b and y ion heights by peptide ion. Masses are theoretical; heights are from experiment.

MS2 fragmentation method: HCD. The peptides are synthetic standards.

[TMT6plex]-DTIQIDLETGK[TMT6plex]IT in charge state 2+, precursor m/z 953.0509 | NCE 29
345.197 (190) = b1; 446.245 (150) = b2
559.329 (270) = b3; 590.407 (50) = y3
647.429 (100) = y4; 687.387 (330) = b4
748.477 (180) = y5; 800.472 (220) = b5
836.980 (719) = b11++; 877.519 (110) = y6
893.522 (999) = b12++; 915.498 (430) = b6
990.603 (370) = y7; 1028.583 (90) = b7
1105.630 (240) = y8; 1157.625 (130) = b8
1218.714 (140) = y9; 1258.673 (40) = b9
1346.773 (140) = y10; 1459.857 (40) = y11

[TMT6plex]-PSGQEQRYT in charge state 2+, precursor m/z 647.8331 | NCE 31
283.129 (170) = y2; 414.255 (220) = b2
439.230 (80) = y3; 471.276 (80) = b3
506.772 (999) = b7++; 567.289 (969) = y4
588.304 (490) = b8++; 599.335 (250) = b4
728.378 (829) = b5; 856.436 (170) = b6
881.411 (100) = y7; 968.443 (70) = y8

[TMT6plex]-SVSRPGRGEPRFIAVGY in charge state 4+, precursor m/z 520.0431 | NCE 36
182.081 (999) = y1; 239.103 (689) = y2
317.202 (30) = b1; 323.865 (60) = b7+++
330.206 (200) = b4++; 338.171 (20) = y3
342.872 (20) = b8+++; 385.886 (290) = b9+++
407.243 (30) = b6++; 416.271 (50) = b2
470.271 (140) = b11+++; 485.293 (30) = b7++
503.303 (40) = b3; 519.293 (100) = b12+++
556.988 (190) = b13+++; 578.325 (120) = b9++
580.667 (609) = b14+++; 613.690 (200) = b15+++
632.697 (300) = b16+++; 709.881 (80) = y13++
870.497 (30) = b14++; 922.515 (50) = y8